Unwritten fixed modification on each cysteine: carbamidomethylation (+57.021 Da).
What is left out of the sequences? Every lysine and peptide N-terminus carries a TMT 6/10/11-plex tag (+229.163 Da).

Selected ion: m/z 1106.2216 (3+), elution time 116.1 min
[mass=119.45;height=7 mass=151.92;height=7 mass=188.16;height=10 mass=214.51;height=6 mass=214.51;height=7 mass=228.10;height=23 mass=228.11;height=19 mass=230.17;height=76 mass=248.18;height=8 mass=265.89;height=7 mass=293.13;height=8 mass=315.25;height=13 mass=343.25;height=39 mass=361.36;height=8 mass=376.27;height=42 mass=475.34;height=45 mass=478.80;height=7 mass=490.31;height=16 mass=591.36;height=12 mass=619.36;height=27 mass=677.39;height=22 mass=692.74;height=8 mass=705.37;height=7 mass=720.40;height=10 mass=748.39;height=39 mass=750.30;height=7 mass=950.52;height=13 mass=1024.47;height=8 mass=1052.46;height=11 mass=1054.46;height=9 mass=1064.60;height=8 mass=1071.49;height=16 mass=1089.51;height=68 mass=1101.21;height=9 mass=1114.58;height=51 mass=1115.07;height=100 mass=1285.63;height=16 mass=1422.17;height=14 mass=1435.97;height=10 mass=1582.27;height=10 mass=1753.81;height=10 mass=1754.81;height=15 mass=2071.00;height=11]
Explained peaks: whole tag 230.17 | a1 315.25 | b1 343.25 | y1 376.27 | y2 475.34 | b2 490.31 | a3 591.36 | b3 619.36 | y4 677.39 | a4 720.40 | b4 748.39 | y7 950.52 | b7-H2O 1071.49 | b7 1089.51 | y18^2+ 1114.58 | y18^2+ iso1 1115.07
Rank 1: LFEEPEDPSNRSFFSEIISSVSDVK [90%]
Modified residues: only the fixed ones
Precursor mass error: -14.7 ppm
Cleavages seen: 9 of 24
Protein: Serine/threonine-protein phosphatase 2A 55 kDa regulatory subunit B gamma isoform (Ppp2r2c, Q8BG02)
Location: 264-288
Observed mass: 3315.643 Da

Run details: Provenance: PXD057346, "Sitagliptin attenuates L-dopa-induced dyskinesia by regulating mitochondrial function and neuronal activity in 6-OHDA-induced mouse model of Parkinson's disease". In terms of species, the sample is from Mus musculus. The sample: run type: fraction series; material: striatum; mixed conditions: vehicle + L-dopa and sitagliptin + L-dopa; fraction: fraction 07. The peptides result from digestion with trypsin. Peptides were fragmented with HCD and the spectra were recorded on Orbitrap Exploris 240.